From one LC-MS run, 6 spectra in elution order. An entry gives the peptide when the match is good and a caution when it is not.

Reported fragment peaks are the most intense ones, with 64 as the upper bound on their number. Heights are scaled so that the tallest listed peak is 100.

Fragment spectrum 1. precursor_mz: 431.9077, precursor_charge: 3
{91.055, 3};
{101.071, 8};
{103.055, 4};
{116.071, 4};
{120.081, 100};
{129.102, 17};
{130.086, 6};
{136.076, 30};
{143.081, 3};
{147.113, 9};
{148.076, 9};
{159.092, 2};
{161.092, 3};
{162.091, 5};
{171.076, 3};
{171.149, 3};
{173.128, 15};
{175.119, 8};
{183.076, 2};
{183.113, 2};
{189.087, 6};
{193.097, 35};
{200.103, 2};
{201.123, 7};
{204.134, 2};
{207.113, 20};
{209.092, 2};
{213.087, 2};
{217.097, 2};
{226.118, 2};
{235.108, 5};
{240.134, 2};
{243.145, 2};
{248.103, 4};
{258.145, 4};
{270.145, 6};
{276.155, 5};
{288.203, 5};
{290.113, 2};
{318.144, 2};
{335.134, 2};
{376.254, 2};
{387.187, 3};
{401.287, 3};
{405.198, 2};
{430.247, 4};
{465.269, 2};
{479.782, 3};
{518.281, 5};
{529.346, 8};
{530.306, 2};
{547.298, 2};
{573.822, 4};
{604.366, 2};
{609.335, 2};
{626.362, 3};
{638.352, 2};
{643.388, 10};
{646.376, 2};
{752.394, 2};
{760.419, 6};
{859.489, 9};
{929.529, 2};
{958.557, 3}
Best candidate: YAQPDIDLTKK at M+2 [0.60]
Explained peaks: 147.113 y1 | 376.254 y3 | 604.366 y5 | 929.529 y8 | 465.269 y8++ | 235.108 b2 | 129.102 y1-H2O | 130.086 y1-NH3 | 217.097 b2-H2O | 207.113 a2 | 101.071 imm(Q) | 136.076 imm(Y)

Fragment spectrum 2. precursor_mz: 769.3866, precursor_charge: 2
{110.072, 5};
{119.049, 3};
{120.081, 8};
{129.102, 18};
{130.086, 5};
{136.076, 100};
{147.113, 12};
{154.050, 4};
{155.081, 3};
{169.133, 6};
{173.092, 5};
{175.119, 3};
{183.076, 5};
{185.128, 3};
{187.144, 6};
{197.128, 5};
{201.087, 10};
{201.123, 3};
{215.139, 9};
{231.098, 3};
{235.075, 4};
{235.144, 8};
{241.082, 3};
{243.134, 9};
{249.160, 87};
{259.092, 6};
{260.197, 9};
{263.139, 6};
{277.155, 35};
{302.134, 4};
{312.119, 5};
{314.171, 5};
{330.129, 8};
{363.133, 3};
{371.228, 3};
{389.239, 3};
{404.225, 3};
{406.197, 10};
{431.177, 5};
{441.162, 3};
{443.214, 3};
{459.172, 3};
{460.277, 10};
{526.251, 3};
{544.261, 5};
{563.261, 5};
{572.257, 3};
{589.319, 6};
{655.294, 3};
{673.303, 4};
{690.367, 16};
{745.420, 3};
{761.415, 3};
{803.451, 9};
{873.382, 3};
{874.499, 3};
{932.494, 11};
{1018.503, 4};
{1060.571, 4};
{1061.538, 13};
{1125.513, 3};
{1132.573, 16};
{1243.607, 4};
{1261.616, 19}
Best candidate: YLEGE(me)EITEAEIK [0.60]
Explained peaks: 147.113 y1 | 260.197 y2 | 389.239 y3 | 460.277 y4 | 589.319 y5 | 690.367 y6 | 803.451 y7 | 932.494 y8 | 1132.573 y10 | 1261.616 y11 | 277.155 b2 | 406.197 b3 | 129.102 y1-H2O | 130.086 y1-NH3 | 371.228 y3-H2O | 1243.607 y11-H2O | 249.160 a2 | 173.092 internal-GE(me)-CO | 183.076 internal-GE(me)-H2O | 187.144 internal-IT-CO | 197.128 internal-IT-H2O | 201.087 internal-GE(me) | 215.139 internal-IT | 231.098 internal-TE | 243.134 internal-LE | 302.134 internal-TEA | 312.119 internal-EGE(me)-H2O | 314.171 internal-AEI | 330.129 internal-EGE(me) | 431.177 internal-TEAE | 443.214 internal-LEGE(me) | 459.172 internal-EGE(me)E | 136.076 imm(Y)

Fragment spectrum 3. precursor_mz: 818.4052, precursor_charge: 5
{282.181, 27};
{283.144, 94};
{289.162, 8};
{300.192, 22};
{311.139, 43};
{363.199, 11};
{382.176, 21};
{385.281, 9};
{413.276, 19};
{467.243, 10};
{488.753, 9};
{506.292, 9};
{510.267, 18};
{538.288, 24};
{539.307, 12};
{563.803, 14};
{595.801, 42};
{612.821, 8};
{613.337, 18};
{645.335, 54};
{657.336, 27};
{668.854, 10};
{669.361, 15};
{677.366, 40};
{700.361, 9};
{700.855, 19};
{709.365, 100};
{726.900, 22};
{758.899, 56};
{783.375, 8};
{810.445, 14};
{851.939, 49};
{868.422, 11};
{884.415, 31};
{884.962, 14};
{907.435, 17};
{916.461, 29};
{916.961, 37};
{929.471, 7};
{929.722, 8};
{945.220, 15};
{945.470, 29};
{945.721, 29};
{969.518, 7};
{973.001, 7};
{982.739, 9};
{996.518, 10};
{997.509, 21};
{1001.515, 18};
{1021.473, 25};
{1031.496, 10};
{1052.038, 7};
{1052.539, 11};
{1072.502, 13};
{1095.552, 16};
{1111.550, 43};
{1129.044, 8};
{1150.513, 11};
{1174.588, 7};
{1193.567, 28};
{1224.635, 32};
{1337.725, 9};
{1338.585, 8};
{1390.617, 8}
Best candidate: YFAASQSLKPGKDAEMSATTGIEWVQVDVTRPVM(ox)SNR at M+2 [0.80]; or YFAASQ(deam)SLKPGKDAEMSATTGIEWVQVDVTRPVM(ox)SNR at M+1 [0.05]
The 1 Da shift has two readings: isotope or deamidation.
Explained peaks (top candidate): 289.162 y2 | 488.753 y8++ | 538.288 y9++ | 595.801 y10++ | 645.335 y11++ | 709.365 y12++ | 758.899 y13++ | 851.939 y14++ | 916.461 y15++ | 973.001 y16++ | 1001.515 y17++ | 1052.038 y18++ | 311.139 b2 | 382.176 b3 | 868.422 b8 | 996.518 b9 | 506.292 y9-CH4SO++ | 563.803 y10-CH4SO++ | 613.337 y11-CH4SO++ | 677.366 y12-CH4SO++ | 700.361 y12-H2O++ | 700.855 y12-NH3++ | 726.900 y13-CH4SO++ | 969.518 y17-CH4SO++ | 283.144 a2 | 916.961 y15++ 13C | 1052.539 y18++ 13C

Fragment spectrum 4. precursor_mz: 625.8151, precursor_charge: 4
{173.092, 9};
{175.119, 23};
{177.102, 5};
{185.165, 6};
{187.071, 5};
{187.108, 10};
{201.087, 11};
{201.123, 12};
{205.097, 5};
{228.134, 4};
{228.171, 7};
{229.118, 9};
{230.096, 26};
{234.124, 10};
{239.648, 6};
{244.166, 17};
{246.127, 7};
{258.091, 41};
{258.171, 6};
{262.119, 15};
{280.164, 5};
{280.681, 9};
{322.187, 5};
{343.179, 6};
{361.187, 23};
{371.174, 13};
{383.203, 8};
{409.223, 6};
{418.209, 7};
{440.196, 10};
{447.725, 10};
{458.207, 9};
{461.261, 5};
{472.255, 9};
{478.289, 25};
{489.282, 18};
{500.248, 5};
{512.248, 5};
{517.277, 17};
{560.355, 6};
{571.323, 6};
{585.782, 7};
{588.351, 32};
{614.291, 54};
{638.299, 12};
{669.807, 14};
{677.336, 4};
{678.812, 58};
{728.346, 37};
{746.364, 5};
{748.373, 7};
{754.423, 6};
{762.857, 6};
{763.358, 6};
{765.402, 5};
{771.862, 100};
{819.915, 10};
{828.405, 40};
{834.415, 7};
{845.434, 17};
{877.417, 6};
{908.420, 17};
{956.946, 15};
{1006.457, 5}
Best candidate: not identified

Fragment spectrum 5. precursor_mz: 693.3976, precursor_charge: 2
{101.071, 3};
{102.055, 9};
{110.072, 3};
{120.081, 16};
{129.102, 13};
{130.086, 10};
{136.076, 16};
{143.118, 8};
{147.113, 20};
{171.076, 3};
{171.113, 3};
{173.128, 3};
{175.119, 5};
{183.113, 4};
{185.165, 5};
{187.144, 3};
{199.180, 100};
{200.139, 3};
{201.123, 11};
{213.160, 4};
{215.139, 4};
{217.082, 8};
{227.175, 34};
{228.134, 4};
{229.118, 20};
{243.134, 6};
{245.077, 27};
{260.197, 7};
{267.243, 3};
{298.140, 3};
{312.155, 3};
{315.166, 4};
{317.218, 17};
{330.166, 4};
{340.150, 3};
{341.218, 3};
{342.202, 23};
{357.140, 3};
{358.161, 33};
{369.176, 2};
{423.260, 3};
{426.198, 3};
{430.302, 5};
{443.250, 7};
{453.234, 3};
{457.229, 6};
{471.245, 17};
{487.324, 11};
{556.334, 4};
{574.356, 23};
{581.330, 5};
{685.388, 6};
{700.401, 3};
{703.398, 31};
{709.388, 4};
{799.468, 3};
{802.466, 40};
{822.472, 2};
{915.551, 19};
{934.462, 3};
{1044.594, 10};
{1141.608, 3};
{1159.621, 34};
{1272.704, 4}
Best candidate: LLN(deam)ELVESGLGIK [0.99]
Explained peaks: 147.113 y1 | 260.197 y2 | 317.218 y3 | 430.302 y4 | 487.324 y5 | 574.356 y6 | 703.398 y7 | 802.466 y8 | 915.551 y9 | 1044.594 y10 | 1159.621 y11 | 1272.704 y12 | 227.175 b2 | 342.202 b3 | 471.245 b4 | 129.102 y1-H2O | 130.086 y1-NH3 | 685.388 y7-H2O | 1141.608 y11-H2O | 453.234 b4-H2O | 199.180 a2 | 443.250 a4 | 143.118 internal-GL-CO | 171.113 internal-GL | 185.165 internal-LV-CO | 201.123 internal-LN(deam)-CO | 213.160 internal-LV | 215.139 internal-EL-CO | 217.082 internal-ES | 228.134 internal-GLG | 229.118 internal-LN(deam) | 243.134 internal-EL | 245.077 internal-N(deam)E | 315.166 internal-SGLG | 340.150 internal-LN(deam)E-H2O | 341.218 internal-GLGI | 358.161 internal-LN(deam)E | 457.229 internal-N(deam)ELV | 102.055 imm(E)

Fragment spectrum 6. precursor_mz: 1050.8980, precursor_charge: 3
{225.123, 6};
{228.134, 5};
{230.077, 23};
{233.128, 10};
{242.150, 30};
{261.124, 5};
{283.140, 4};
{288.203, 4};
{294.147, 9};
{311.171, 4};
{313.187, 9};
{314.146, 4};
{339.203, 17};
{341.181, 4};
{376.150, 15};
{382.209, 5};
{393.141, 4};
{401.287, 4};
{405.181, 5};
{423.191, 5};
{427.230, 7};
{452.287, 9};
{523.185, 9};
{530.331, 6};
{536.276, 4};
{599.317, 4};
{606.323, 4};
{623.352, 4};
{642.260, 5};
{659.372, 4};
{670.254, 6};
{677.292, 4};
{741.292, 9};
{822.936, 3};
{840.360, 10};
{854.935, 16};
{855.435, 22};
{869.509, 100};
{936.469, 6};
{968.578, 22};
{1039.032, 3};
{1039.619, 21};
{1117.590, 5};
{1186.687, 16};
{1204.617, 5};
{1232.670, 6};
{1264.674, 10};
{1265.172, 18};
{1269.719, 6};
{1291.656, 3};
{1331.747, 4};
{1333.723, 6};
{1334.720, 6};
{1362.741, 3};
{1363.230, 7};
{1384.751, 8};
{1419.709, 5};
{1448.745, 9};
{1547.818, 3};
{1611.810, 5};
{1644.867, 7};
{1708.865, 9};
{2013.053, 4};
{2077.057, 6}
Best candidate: LQANPVPIQLPIGKEDNFQ(deam)GIIDLIEM(ox)K [0.45]; or LQANPVPIQLPIGKEDN(deam)FQGIIDLIEM(ox)K [0.35]
Localization is not certain.
Explained peaks (top candidate): 294.147 y2 | 423.191 y3 | 536.276 y4 | 2077.057 y18 | 1039.032 y18++ | 1264.674 y22++ | 1362.741 y24++ | 242.150 b2 | 313.187 b3 | 427.230 b4 | 623.352 b6 | 405.181 y3-H2O | 1419.709 y12-H2O | 2013.053 y18-CH4SO | 1232.670 y22-CH4SO++ | 225.123 b2-NH3 | 606.323 b6-NH3 | 1265.172 y22++ 13C

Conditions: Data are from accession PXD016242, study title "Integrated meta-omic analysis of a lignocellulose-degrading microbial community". Recorded for this sample: organism: SEM1b microbial consortium (Ruminiclostridium thermocellum, Coprothermobacter proteolyticus, Methanothermobacter thermautotrophicus and others); material: cells from culture; medium: spruce cellulose medium; time: 23 h. Digestion enzyme: trypsin. MS/MS on Q Exactive, fragmentation by HCD.